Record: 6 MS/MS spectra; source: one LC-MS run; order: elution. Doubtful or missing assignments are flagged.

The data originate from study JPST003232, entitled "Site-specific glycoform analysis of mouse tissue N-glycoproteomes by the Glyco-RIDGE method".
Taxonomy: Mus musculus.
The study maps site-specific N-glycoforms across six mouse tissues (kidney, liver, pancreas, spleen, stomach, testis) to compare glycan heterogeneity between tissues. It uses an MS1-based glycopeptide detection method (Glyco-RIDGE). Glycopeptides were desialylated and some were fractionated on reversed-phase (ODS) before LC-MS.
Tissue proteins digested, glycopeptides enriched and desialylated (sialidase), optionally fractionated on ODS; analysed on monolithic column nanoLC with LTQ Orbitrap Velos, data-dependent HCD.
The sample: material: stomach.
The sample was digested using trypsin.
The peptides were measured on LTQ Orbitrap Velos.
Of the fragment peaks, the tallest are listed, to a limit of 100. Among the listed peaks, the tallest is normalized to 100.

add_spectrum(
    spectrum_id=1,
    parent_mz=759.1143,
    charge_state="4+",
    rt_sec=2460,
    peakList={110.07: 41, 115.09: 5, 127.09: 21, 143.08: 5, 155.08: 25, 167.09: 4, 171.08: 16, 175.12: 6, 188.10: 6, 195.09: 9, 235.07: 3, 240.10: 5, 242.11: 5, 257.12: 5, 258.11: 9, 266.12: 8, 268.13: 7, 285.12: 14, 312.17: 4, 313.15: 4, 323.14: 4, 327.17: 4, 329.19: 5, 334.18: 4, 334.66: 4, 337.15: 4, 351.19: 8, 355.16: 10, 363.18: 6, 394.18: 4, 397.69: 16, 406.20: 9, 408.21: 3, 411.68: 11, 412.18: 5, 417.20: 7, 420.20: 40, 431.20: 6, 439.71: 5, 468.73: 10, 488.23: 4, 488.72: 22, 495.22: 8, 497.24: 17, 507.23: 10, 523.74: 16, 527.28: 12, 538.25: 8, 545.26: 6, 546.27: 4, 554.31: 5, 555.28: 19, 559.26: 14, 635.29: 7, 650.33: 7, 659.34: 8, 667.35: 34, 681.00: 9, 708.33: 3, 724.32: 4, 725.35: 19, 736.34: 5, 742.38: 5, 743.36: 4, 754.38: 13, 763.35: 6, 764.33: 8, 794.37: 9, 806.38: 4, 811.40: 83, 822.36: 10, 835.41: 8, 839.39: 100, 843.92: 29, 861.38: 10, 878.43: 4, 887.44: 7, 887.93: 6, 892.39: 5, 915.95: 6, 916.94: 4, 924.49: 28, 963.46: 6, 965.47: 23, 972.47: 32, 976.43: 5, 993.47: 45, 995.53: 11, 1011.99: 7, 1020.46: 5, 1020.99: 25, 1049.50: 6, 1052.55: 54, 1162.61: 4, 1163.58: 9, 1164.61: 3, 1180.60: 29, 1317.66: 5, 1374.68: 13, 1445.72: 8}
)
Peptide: GHRGFP[Oxidation]GNPGPP[Oxidation]GSP[Oxidation]GAAGHQGAIGSP[Oxidation]GPAGPR
Estimated confidence: 75%
Competing matches: none of these - 25%
Marked peaks: 175.12 [y_1] | 329.19 [y_3] | 554.31 [y_6] | 667.35 [y_7] | 334.18 [y_7(2+)] | 754.38 [y_8] | 811.40 [y_9] | 406.20 [y_9(2+)] | 924.49 [y_10] | 995.53 [y_11] | 1052.55 [y_12] | 1180.60 [y_13] | 1317.66 [y_14] | 659.34 [y_14(2+)] | 1374.68 [y_15] | 1445.72 [y_16] | 843.92 [y_19(2+)] | 887.44 [y_20(2+)] | 915.95 [y_21(2+)] | 972.47 [y_22(2+)] | 1020.99 [y_23(2+)] | 681.00 [y_23(3+)] | 1049.50 [y_24(2+)] | 195.09 [b_2] | 351.19 [b_3] | 408.21 [b_4] | 555.28 [b_5] | 334.66 [b_6(2+)] | 725.35 [b_7] | 363.18 [b_7(2+)] | 839.39 [b_8] | 420.20 [b_8(2+)] | 468.73 [b_9(2+)] | 993.47 [b_10] | 497.24 [b_10(2+)] | 312.17 [y_3-17] | 794.37 [y_9-17] | 397.69 [y_9-17(2+)] | 1162.61 [y_13-18] | 1163.58 [y_13-17] | 835.41 [y_19-17(2+)] | 878.43 [y_20-18(2+)] | 963.46 [y_22-18(2+)] | 1011.99 [y_23-18(2+)] | 538.25 [b_5-17] | 708.33 [b_7-17] | 822.36 [b_8-17] | 411.68 [b_8-17(2+)] | 976.43 [b_10-17] | 488.23 [b_10-18(2+)] | 488.72 [b_10-17(2+)] | 167.09 [a_2] | 527.28 [a_5] | 965.47 [a_10] | 115.09 [internal AA-28] | 127.09 [internal PG-28] | 143.08 [internal AA] | 155.08 [internal PG] | 171.08 [internal P[Oxidation]G] | 240.10 [internal P[Oxidation]GS-18] | 242.11 [internal P[Oxidation]GA] | 257.12 [internal QGA] | 258.11 [internal P[Oxidation]GS] | 266.12 [internal HQ] | 268.13 [internal GPP[Oxidation]] | 285.12 [internal P[Oxidation]GN] | 313.15 [internal P[Oxidation]GAA] | 323.14 [internal GHQ] | 355.16 [internal PP[Oxidation]GS] | 394.18 [internal AGHQ] | 507.23 [internal P[Oxidation]GAAGH] | 110.07 [imm(H)]

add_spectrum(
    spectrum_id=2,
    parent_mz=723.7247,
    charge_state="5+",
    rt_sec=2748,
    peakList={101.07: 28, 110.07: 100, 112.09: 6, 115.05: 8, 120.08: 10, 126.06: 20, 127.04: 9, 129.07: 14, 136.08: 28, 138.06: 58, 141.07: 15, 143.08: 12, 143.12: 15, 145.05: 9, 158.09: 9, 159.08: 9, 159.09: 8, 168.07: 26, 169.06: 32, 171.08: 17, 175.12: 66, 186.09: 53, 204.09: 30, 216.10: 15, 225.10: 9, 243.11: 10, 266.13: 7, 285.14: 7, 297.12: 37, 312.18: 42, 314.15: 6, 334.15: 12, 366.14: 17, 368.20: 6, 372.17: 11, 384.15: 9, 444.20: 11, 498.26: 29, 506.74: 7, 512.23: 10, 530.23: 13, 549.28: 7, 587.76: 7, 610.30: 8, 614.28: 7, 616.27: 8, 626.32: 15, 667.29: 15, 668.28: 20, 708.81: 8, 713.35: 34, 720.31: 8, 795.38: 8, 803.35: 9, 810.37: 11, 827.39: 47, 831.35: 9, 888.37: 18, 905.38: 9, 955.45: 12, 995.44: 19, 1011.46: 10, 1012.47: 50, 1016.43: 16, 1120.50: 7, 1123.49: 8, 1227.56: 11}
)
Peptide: QGQSFHYGQTGGQGLSSHQGQTDSQGQNSQWHR selected as M+1
Estimated confidence: 90%
PTMs: none; Molecular formula: C149H217N53O54; From protein: Repetin (Rptn, P97347)
Marked peaks: 175.12 [y_1] | 312.18 [y_2] | 498.26 [y_3] | 626.32 [y_4] | 713.35 [y_5] | 827.39 [y_6] | 955.45 [y_7] | 1012.47 [y_8] | 506.74 [y_8(2+)] | 1227.56 [y_10] | 614.28 [y_10(2+)] | 186.09 [b_2] | 314.15 [b_3] | 905.38 [b_8] | 810.37 [y_6-17] | 995.44 [y_8-17] | 1123.49 [y_9-17] | 169.06 [b_2-17] | 297.12 [b_3-17] | 384.15 [b_4-17] | 530.23 [b_5-18] | 667.29 [b_6-18] | 668.28 [b_6-17] | 334.15 [b_6-18(2+)] | 831.35 [b_7-17] | 888.37 [b_8-17] | 444.20 [b_8-18(2+)] | 1016.43 [b_9-17] | 587.76 [b_11-17(2+)] | 616.27 [b_12-17(2+)] | 708.81 [b_14-17(2+)] | 101.07 [a_1] | 158.09 [a_2] | 115.05 [internal GG] | 141.07 [internal TG-18] | 159.08 [internal TG] | 216.10 [internal QS] | 225.10 [internal SH] | 243.11 [internal QN] | 285.14 [internal FH] | 372.17 [internal SFH] | 110.07 [imm(H)] | 112.09 [imm(R-17)] | 120.08 [imm(F)] | 136.08 [imm(Y)] | 159.09 [imm(W)]

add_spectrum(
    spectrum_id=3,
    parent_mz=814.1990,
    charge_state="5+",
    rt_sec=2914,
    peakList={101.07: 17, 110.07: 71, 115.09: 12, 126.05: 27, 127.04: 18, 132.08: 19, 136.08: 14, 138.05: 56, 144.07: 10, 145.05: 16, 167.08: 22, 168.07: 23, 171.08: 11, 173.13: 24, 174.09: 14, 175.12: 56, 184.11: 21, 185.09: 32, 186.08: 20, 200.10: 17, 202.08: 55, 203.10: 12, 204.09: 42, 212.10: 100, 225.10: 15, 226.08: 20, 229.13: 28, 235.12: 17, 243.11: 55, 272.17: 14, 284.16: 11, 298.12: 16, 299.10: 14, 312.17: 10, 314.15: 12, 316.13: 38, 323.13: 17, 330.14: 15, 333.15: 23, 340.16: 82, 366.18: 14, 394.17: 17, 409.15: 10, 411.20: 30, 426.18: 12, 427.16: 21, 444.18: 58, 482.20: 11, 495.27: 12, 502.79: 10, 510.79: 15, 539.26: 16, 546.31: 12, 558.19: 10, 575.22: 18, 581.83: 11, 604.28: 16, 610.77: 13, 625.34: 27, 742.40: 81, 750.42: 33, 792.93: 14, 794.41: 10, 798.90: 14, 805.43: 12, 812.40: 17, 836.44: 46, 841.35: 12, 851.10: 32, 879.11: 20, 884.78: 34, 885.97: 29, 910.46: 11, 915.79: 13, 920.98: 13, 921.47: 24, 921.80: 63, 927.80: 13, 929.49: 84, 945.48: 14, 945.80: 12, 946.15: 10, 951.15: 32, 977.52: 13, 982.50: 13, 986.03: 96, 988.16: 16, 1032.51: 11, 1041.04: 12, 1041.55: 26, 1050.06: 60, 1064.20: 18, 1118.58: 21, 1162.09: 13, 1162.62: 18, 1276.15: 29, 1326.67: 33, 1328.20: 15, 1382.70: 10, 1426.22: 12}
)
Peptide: NSNQMTTVPNQAQTGGNSHQLSVSTPHSAAGPSPHTLRR selected as M+1
Estimated confidence: 98%
PTMs: none; Molecular formula: C166H269N59O59S; From protein: Rho GTPase-activating protein 17 (Arhgap17, Q3UIA2)
Marked peaks: 175.12 [y_1] | 510.79 [y_9(2+)] | 546.31 [y_10(2+)] | 581.83 [y_11(2+)] | 625.34 [y_12(2+)] | 742.40 [y_14(2+)] | 495.27 [y_14(3+)] | 792.93 [y_15(2+)] | 836.44 [y_16(2+)] | 885.97 [y_17(2+)] | 929.49 [y_18(2+)] | 986.03 [y_19(2+)] | 1050.06 [y_20(2+)] | 1118.58 [y_21(2+)] | 1276.15 [y_25(2+)] | 851.10 [y_25(3+)] | 1326.67 [y_26(2+)] | 884.78 [y_26(3+)] | 1426.22 [y_28(2+)] | 951.15 [y_28(3+)] | 1064.20 [y_31(3+)] | 202.08 [b_2] | 316.13 [b_3] | 444.18 [b_4] | 575.22 [b_5] | 920.98 [y_18-17(2+)] | 977.52 [y_19-17(2+)] | 1041.04 [y_20-18(2+)] | 1041.55 [y_20-17(2+)] | 298.12 [b_3-18] | 299.10 [b_3-17] | 426.18 [b_4-18] | 427.16 [b_4-17] | 174.09 [a_2] | 167.08 [internal PS-18] | 184.11 [internal PN-28] | 185.09 [internal PS] | 200.10 [internal QA] | 203.10 [internal TT] | 212.10 [internal PN] | 225.10 [internal SH] | 235.12 [internal PH] | 243.11 [internal NQ] | 314.15 [internal NQA] | 330.14 [internal SNQ] | 340.16 [internal PNQ] | 411.20 [internal PNQA] | 539.26 [internal PNQAQ] | 101.07 [imm(Q)] | 110.07 [imm(H)]

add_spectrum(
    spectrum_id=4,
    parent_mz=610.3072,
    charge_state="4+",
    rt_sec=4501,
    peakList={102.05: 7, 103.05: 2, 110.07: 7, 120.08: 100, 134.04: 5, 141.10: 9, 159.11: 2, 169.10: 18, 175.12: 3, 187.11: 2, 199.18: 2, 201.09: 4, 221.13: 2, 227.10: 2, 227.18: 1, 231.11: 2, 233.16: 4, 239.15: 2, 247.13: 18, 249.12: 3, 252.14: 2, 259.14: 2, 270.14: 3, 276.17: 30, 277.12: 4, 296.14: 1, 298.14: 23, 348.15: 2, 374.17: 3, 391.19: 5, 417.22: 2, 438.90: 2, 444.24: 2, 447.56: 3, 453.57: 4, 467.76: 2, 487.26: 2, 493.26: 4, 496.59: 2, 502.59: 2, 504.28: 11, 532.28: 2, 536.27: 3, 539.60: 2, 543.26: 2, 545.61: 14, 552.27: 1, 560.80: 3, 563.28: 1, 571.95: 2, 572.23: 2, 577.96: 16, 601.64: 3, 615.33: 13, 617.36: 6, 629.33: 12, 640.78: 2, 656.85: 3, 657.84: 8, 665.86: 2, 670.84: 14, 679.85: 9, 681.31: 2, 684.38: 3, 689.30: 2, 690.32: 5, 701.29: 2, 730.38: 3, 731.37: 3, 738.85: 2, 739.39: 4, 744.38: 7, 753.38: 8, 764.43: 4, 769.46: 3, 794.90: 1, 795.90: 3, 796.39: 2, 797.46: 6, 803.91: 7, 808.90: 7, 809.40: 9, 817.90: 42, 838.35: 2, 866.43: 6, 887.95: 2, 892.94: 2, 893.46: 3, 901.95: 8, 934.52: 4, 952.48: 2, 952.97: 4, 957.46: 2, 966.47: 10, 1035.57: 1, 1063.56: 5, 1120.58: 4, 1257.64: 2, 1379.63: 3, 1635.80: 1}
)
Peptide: VRVSGQGLHEGHTFEPAEFIID
Estimated confidence: 99%
PTMs: none; Molecular formula: C109H164N30O34; From protein: Filamin-A (Flna, Q8BTM8); Peptide ends: one end was not made by the enzyme
Marked peaks: 134.04 [y_1] | 247.13 [y_2] | 684.38 [b_7] | 797.46 [b_8] | 934.52 [b_9] | 467.76 [b_9(2+)] | 1063.56 [b_10] | 532.28 [b_10(2+)] | 1120.58 [b_11] | 560.80 [b_11(2+)] | 1257.64 [b_12] | 629.33 [b_12(2+)] | 679.85 [b_13(2+)] | 453.57 [b_13(3+)] | 753.38 [b_14(2+)] | 502.59 [b_14(3+)] | 817.90 [b_15(2+)] | 545.61 [b_15(3+)] | 866.43 [b_16(2+)] | 577.96 [b_16(3+)] | 901.95 [b_17(2+)] | 601.64 [b_17(3+)] | 966.47 [b_18(2+)] | 731.37 [b_20(3+)] | 239.15 [b_2-17] | 120.08 [b_2-17(2+)] | 670.84 [b_13-18(2+)] | 744.38 [b_14-18(2+)] | 808.90 [b_15-18(2+)] | 892.94 [b_17-18(2+)] | 957.46 [b_18-18(2+)] | 769.46 [a_8] | 1035.57 [a_10] | 141.10 [internal PA-28] | 159.11 [internal VS-28] | 169.10 [internal PA] | 187.11 [internal VS] | 199.18 [internal II-28] | 201.09 [internal AE] | 221.13 [internal TF-28] | 227.10 [internal EP] | 227.18 [internal II] | 231.11 [internal TF-18] | 249.12 [internal TF] | 277.12 [internal FE] | 296.14 [internal GHT] | 298.14 [internal EPA] | 348.15 [internal AEF] | 374.17 [internal FEP] | 102.05 [imm(E)] | 110.07 [imm(H)] | 809.40 [b_15-18(2+)+i]

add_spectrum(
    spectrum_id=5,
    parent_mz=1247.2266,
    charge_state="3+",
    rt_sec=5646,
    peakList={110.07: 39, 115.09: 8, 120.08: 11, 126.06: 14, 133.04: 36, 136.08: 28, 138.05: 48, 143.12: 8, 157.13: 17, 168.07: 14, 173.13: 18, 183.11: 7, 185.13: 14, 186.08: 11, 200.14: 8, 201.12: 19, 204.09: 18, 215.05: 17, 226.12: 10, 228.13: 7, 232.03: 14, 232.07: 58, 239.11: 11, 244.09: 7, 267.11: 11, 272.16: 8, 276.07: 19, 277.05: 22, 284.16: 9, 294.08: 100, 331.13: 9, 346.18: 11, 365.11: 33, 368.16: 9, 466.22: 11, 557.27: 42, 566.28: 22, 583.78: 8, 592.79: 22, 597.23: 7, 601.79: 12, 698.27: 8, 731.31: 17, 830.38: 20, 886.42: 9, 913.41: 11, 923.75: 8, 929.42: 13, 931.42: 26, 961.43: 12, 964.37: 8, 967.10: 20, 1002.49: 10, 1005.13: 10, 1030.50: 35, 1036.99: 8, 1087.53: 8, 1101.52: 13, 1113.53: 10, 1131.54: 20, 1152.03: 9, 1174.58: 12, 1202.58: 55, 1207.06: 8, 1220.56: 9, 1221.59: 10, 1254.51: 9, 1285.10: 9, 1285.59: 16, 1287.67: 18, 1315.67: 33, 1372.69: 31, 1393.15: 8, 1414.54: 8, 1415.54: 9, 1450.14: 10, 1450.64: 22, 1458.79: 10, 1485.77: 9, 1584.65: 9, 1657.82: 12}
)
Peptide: ALC[Carbamidomethyl]DRDVTVTAIGIGDMFHETHESENLYSIAC[Carbamidomethyl]D
Estimated confidence: 99%
PTMs: carbamidomethylation on C3 and carbamidomethylation on C32; Molecular formula: C157H243N43O57S3; From protein: Collagen alpha-2(VI) chain (Col6a2, Q02788); Peptide ends: one end was not made by the enzyme
Marked peaks: 294.08 [y_2] | 365.11 [y_3] | 185.13 [b_2] | 731.31 [b_6] | 830.38 [b_7] | 931.42 [b_8] | 466.22 [b_8(2+)] | 1030.50 [b_9] | 1131.54 [b_10] | 566.28 [b_10(2+)] | 1202.58 [b_11] | 601.79 [b_11(2+)] | 1315.67 [b_12] | 1372.69 [b_13] | 1485.77 [b_14] | 1657.82 [b_16] | 1036.99 [b_19(2+)] | 1101.52 [b_20(2+)] | 1152.03 [b_21(2+)] | 1220.56 [b_22(2+)] | 1285.10 [b_23(2+)] | 1393.15 [b_25(2+)] | 1450.14 [b_26(2+)] | 276.07 [y_2-18] | 913.41 [b_8-18] | 1113.53 [b_10-18] | 557.27 [b_10-18(2+)] | 592.79 [b_11-18(2+)] | 886.42 [b_17-17(2+)] | 157.13 [a_2] | 1174.58 [a_11] | 1287.67 [a_12] | 173.13 [internal VT-28] | 183.11 [internal VT-18] | 200.14 [internal NL-28] | 201.12 [internal VT] | 228.13 [internal NL] | 232.07 [internal AC[Carbamidomethyl]] | 239.11 [internal TH] | 244.09 [internal EN] | 267.11 [internal HE] | 272.16 [internal VTA] | 331.13 [internal SEN] | 368.16 [internal HET] | 110.07 [imm(H)] | 120.08 [imm(F)] | 133.04 [imm(C(cam))] | 136.08 [imm(Y)] | 1285.59 [b_23(2+)+i] | 1450.64 [b_26(2+)+i]

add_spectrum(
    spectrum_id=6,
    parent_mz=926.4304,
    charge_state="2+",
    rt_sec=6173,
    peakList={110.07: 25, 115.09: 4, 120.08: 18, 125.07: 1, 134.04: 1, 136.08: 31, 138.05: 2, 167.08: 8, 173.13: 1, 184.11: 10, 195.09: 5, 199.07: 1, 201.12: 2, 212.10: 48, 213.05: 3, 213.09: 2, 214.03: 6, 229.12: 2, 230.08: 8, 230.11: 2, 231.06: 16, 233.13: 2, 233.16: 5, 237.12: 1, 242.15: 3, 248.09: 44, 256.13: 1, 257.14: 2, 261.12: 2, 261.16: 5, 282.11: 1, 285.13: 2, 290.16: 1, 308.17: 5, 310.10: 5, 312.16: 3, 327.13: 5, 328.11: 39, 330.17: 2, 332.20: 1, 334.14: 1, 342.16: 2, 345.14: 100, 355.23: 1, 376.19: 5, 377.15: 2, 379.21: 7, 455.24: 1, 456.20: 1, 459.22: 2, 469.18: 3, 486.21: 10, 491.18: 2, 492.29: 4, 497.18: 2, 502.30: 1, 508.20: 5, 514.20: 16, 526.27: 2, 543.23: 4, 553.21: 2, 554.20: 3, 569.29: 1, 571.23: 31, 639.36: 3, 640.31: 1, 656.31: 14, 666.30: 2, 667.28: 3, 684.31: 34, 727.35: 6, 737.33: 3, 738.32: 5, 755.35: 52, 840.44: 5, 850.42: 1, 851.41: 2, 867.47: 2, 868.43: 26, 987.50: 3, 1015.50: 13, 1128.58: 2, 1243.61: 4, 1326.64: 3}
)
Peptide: DNFHGLAIFLDTYPND
Estimated confidence: 99%
PTMs: none; Molecular formula: C85H118N20O27; From protein: Vesicular integral-membrane protein VIP36 (Lman2, Q9DBH5); Peptide ends: one end was not made by the enzyme
Marked peaks: 134.04 [y_1] | 248.09 [y_2] | 345.14 [y_3] | 508.20 [y_4] | 230.08 [b_2] | 377.15 [b_3] | 514.20 [b_4] | 571.23 [b_5] | 684.31 [b_6] | 755.35 [b_7] | 868.43 [b_8] | 1015.50 [b_9] | 1128.58 [b_10] | 1243.61 [b_11] | 231.06 [y_2-17] | 327.13 [y_3-18] | 328.11 [y_3-17] | 491.18 [y_4-17] | 213.05 [b_2-17] | 497.18 [b_4-17] | 553.21 [b_5-18] | 554.20 [b_5-17] | 666.30 [b_6-18] | 667.28 [b_6-17] | 737.33 [b_7-18] | 738.32 [b_7-17] | 850.42 [b_8-18] | 851.41 [b_8-17] | 1326.64 [b_12-18] | 486.21 [a_4] | 543.23 [a_5] | 656.31 [a_6] | 727.35 [a_7] | 840.44 [a_8] | 987.50 [a_9] | 184.11 [internal PN-28] | 195.09 [internal HG] | 201.12 [internal LD-28] | 212.10 [internal PN] | 229.12 [internal LD] | 233.13 [internal YP-28] | 233.16 [internal IF-28] | 242.15 [internal GLA] | 257.14 [internal FH-28] | 261.12 [internal YP] | 261.16 [internal IF] | 285.13 [internal FH] | 308.17 [internal HGL] | 312.16 [internal LDT-18] | 330.17 [internal LDT] | 332.20 [internal AIF] | 342.16 [internal FHG] | 355.23 [internal GLAI] | 376.19 [internal FLD] | 379.21 [internal HGLA] | 455.24 [internal FHGL] | 456.20 [internal NFHG] | 110.07 [imm(H)] | 120.08 [imm(F)] | 136.08 [imm(Y)]